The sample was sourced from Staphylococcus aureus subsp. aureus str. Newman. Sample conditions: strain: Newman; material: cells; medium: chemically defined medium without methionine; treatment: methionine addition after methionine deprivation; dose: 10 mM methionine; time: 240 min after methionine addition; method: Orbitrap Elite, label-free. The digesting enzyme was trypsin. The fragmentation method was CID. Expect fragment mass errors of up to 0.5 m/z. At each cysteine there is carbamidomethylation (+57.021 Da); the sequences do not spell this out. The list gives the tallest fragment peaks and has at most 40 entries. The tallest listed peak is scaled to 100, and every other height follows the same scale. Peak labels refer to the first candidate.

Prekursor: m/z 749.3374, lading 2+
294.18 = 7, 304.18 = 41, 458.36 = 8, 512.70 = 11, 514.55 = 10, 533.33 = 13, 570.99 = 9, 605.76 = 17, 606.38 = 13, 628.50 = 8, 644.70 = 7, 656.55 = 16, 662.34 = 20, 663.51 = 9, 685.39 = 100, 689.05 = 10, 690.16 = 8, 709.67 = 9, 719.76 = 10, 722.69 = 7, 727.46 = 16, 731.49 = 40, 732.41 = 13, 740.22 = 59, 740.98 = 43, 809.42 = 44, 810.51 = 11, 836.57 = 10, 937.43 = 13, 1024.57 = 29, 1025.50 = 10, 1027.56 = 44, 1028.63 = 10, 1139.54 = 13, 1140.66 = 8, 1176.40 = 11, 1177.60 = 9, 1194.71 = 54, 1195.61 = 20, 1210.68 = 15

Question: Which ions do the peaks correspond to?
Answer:
304.18,y2
533.33,y4
605.76,y10 2+
656.55,y11 2+
662.34,y5
663.51,y5 13C
740.22,precursor-H2O 2+
809.42,y6
810.51,y6 13C
836.57,b7
937.43,y7
1024.57,y8
1025.50,y8 13C
1139.54,y9
1140.66,y9 13C
1194.71,b10
1195.61,b10 13C
1210.68,y10

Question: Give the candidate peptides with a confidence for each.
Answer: WTADSKFENDER
Assignment confidence: very strong, 99%